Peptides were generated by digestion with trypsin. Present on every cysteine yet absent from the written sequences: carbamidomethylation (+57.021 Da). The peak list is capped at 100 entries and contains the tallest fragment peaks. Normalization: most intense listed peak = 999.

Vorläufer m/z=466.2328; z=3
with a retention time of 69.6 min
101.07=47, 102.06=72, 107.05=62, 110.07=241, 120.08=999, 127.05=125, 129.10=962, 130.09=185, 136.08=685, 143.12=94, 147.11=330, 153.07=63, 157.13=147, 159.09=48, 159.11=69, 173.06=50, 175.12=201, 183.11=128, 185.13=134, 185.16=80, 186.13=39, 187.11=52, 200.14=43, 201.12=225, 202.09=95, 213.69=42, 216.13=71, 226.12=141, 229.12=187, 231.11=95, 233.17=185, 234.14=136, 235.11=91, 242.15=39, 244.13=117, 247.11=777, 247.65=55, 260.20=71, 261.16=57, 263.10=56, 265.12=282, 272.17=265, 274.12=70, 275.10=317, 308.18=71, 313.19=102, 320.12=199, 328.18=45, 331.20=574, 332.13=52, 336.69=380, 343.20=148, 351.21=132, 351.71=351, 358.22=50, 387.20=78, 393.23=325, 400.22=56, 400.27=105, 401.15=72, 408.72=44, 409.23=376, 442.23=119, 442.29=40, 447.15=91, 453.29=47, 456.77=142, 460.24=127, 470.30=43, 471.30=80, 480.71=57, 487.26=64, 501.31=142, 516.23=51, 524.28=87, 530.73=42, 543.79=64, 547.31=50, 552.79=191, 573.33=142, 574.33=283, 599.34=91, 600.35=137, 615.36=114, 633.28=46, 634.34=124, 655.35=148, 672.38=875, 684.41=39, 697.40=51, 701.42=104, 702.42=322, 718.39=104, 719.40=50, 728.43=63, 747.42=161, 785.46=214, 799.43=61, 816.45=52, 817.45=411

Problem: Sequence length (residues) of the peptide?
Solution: Length: 12 residues.

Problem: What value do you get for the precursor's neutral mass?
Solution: The m/z less the proton mass (1.00728), all multiplied by 3, is 1395.677 Da.

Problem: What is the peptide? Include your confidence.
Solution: EYGDFLGNTKPR (very strong, 99%)

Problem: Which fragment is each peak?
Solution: Imm-F at 120.08, y6 at 672.38, Imm-Y at 136.08, y6++ at 336.69, y7++ at 393.23, b2-H2O at 275.10, a2 at 265.12, y2 at 272.17, y7 at 785.46, y1 at 175.12, GDF internal at 320.12, y10++ at 552.79, y6-NH3 at 655.35, y4 at 501.31, y5 at 615.36, y3 at 400.27, b4-H2O at 447.15, y9++ at 524.28, a1 at 102.06, y5++ at 308.18, y10-H2O++ at 543.79, b3-H2O at 332.13, y6-NH3++ at 328.18

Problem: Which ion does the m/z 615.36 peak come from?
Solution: Peak at m/z 615.36, assigned y5: the last 5 residues (NTKPR), charge 1+.

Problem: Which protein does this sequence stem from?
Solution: Proton-coupled zinc antiporter SLC30A9, mitochondrial (Slc30a9, Q5IRJ6), residues 213 to 224.

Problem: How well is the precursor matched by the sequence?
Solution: Calc. m/z 466.2334, error -1.2 ppm.